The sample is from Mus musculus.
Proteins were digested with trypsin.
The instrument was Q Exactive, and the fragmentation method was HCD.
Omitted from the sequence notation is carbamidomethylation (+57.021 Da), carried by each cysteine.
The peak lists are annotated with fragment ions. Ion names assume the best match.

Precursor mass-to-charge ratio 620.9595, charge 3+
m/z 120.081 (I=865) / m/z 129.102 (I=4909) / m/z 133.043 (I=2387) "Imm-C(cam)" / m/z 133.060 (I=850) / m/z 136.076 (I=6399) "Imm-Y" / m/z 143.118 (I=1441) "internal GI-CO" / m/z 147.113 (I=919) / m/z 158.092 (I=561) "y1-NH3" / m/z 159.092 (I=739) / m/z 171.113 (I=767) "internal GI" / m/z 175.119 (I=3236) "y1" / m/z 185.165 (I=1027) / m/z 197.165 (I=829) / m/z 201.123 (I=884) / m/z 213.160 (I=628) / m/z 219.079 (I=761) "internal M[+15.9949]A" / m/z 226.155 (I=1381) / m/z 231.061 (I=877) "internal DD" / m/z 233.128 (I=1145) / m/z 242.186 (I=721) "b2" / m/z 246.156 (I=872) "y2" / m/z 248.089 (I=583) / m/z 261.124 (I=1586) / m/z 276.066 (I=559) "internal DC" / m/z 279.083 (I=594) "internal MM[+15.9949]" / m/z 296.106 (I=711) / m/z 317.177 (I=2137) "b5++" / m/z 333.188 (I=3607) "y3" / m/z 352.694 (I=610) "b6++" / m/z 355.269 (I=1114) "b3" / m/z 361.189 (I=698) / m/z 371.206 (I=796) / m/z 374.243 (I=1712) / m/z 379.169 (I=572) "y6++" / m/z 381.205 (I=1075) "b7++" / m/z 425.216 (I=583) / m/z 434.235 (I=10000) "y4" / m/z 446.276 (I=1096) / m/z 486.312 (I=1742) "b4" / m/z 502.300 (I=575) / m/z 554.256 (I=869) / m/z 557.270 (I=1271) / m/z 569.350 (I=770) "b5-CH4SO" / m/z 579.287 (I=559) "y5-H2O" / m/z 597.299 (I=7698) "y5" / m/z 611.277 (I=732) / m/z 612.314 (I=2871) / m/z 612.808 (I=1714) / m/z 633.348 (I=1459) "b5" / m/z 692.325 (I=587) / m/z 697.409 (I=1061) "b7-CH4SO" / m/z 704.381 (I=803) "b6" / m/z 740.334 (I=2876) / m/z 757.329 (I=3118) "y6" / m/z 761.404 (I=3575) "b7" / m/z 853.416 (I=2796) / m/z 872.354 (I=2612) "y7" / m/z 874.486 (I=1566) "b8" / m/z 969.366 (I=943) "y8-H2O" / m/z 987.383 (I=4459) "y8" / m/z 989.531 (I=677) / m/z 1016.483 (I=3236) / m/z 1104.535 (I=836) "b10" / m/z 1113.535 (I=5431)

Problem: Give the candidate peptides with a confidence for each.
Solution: KLLMM[+15.9949]AGIDDCYTSAR (strong); else KLLM[+15.9949]MAGIDDCYTSAR (very weak)

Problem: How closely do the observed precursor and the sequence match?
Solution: Calculation gives m/z 620.9599, hence an error of -0.7 ppm.

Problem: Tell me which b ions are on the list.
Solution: b2, b3, b4, b5, b6, b7, b8 and b10.

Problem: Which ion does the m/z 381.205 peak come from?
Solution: Ion b7++ is the peak at m/z 381.205: the first 7 residues (KLLMMAG), charge 2+.